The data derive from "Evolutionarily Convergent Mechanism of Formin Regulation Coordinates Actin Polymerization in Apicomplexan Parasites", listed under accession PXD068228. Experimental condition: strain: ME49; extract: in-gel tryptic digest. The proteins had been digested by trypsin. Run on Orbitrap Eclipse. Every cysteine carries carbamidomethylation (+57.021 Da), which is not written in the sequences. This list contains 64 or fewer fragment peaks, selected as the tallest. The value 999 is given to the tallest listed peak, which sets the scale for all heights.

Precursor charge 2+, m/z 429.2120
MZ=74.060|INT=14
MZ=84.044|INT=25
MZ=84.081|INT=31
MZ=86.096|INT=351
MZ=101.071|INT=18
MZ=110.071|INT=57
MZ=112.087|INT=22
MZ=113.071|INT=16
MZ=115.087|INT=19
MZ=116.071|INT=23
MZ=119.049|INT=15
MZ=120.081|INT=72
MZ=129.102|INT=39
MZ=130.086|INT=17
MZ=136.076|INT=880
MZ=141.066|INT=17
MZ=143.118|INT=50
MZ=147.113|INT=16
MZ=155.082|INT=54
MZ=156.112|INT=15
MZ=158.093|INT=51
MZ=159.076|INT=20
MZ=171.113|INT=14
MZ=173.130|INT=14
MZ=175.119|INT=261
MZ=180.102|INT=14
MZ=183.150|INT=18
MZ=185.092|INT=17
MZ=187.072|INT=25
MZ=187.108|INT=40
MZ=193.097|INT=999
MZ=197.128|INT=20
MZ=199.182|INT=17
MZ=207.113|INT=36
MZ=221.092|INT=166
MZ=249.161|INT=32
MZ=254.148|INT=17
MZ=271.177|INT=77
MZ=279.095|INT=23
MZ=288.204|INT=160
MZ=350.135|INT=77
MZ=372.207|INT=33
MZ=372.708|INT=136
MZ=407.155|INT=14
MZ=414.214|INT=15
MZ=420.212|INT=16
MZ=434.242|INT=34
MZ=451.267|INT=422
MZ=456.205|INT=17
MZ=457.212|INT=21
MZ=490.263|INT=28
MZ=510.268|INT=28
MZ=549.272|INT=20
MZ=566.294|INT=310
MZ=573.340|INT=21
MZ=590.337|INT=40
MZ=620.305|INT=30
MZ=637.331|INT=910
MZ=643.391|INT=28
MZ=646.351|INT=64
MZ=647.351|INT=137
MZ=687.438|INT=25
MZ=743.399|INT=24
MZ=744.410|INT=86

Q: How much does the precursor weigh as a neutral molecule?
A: 856.409 Da, which is the difference m/z − 1.00728 multiplied by 2.

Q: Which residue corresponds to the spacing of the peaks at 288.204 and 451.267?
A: Subtraction gives 163.063, which matches the residue mass of tyrosine (Y) (163.063).

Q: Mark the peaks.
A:
- y1, 175.119
- y2, 288.204
- y3, 451.267
- y4, 566.294
- y5, 637.331
- b2, 221.092
- b4, 407.155
- y1-NH3, 158.093
- y2-NH3, 271.177
- y3-NH3, 434.242
- y4-NH3, 549.272
- y5-NH3, 620.305
- a2, 193.097
- internal AD-CO, 159.076
- internal AD, 187.072
- internal YAD, 350.135
- L/I immonium, 86.096
- R-NH3 immonium, 112.087
- Y immonium, 136.076

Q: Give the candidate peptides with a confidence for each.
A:
1. GYADYLR: 0.99